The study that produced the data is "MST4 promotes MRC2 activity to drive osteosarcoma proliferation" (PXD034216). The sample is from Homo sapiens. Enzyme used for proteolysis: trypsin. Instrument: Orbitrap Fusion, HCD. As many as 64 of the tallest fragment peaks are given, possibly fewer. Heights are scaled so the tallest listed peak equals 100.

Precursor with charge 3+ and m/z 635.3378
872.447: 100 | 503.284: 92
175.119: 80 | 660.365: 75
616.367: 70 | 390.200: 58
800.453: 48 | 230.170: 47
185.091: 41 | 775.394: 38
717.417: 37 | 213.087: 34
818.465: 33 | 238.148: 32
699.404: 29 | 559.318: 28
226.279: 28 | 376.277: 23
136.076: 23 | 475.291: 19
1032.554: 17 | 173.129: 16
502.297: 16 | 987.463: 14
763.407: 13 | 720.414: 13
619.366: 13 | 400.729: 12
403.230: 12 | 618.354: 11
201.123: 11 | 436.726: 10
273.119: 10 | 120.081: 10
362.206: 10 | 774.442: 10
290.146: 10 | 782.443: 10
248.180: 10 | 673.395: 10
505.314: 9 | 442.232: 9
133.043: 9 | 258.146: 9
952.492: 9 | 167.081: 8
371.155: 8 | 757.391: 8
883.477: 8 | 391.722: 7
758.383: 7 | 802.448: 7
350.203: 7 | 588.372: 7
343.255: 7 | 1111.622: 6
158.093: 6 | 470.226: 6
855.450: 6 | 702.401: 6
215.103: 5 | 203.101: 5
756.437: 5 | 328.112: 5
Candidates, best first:
* [TMT6plex]-C[Carbamidomethyl]ILTTVDPDTGVIDR 99%
Modified residues: a TMT 6/10/11-plex tag on the N-terminus and carbamidomethylation on C1 | Elemental formula: C78[13C]4H139N20[15N]O28S | Calculated mass: 1902.9924 Da | Matched intensity: 76% | Backbone bonds with an ion: 14 of 14 | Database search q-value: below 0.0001 | Protein: Mitochondrial amidoxime reducing component 2 (MTARC2, Q969Z3) | Location: 272-286 | Species: Homo sapiens
Ions assigned: 872.447 y8; 503.284 b2; 175.119 y1; 660.365 y6; 616.367 b3; 390.200 b1; 800.453 b5-H2O; 230.170 intact tag; 185.091 int(DP-CO); 775.394 y7; 717.417 b4; 213.087 int(DP); 818.465 b5; 699.404 b4-H2O; 559.318 y5; 475.291 a2; 1032.554 b7; 173.129 int(TV-CO); 502.297 y4; 987.463 y9; 403.230 y3; 201.123 int(TV); 436.726 y8++; 273.119 y2-NH3; 362.206 a1; 290.146 y2; 133.043 imm C(cam); 258.146 int(TGV); 371.155 int(PDTG); 757.391 y7-H2O; 588.372 a3; 158.093 y1-NH3; 470.226 int(PDTGV); 215.103 int(VD); 203.101 int(TT); 328.112 int(DPD)